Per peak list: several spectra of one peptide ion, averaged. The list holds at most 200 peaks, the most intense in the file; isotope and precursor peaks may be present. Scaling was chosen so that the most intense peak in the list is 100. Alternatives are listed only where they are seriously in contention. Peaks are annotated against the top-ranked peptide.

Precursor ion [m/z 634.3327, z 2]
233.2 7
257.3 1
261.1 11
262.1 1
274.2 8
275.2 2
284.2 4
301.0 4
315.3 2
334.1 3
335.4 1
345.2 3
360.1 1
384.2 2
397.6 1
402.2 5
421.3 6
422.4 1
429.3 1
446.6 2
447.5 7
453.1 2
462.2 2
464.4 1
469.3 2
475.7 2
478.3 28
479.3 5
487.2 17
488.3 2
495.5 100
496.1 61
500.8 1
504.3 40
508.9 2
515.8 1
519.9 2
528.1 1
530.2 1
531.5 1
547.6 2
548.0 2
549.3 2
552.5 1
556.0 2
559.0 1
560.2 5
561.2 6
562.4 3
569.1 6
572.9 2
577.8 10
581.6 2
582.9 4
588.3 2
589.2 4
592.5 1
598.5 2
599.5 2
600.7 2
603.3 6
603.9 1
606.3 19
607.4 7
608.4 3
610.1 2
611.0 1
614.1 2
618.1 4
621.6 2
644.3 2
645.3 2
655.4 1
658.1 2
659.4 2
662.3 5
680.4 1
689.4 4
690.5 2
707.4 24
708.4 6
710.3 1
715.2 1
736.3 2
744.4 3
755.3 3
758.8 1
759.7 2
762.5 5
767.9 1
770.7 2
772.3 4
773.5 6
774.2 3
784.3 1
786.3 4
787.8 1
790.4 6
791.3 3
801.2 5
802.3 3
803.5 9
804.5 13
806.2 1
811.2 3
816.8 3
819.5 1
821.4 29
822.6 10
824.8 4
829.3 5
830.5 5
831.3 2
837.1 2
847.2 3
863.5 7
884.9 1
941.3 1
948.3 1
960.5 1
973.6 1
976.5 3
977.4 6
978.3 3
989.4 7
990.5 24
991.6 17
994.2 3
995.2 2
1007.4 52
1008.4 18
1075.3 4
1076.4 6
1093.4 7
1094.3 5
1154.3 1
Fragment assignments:
- y2, 274.2
- y3, 421.3
- y4, 478.3
- y5, 606.3
- y6, 707.4
- y7, 821.4
- y8, 1007.4
- y8²⁺, 504.3
- y9²⁺, 577.8
- b2, 261.1
- b4, 561.2
- b5, 662.3
- b6, 790.4
- y5-H2O, 588.3
- y6-H2O, 689.4
- y8-H2O, 989.4
- y8-NH3, 990.5
- y8-H2O²⁺, 495.5
- b5-H2O, 644.3
- b6-H2O, 772.3
- b7-H2O, 829.3
- b8-H2O, 976.5
- b8-NH3, 977.4
- b9-NH3, 1076.4
- a2, 233.2
- y3 13C, 422.4
- y4 13C, 479.3
- y5 13C, 607.4
- y6-H2O 13C, 690.5
- y6 13C, 708.4
- b6 13C, 791.3
- y7 13C, 822.6
- b8-NH3 13C, 978.3
- y8-NH3 13C, 991.6
- y8 13C, 1008.4
Putative peptide: LFWNTQGFVR
Certainty: 99%
Also possible: none in contention
Calculated monoisotopic mass: 1266.6509 Da
Intensity explained: 60%
Backbone bonds with an ion: 8 of 9
Source protein: Putative aminopeptidase C13A11.05 (SPAC13A11.05, Q09735)
Protein's organism: Schizosaccharomyces pombe

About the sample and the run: The sample material stems from Schizosaccharomyces pombe. The peptide ions were fragmented by CID. Expect fragment mass errors of up to 0.5 m/z.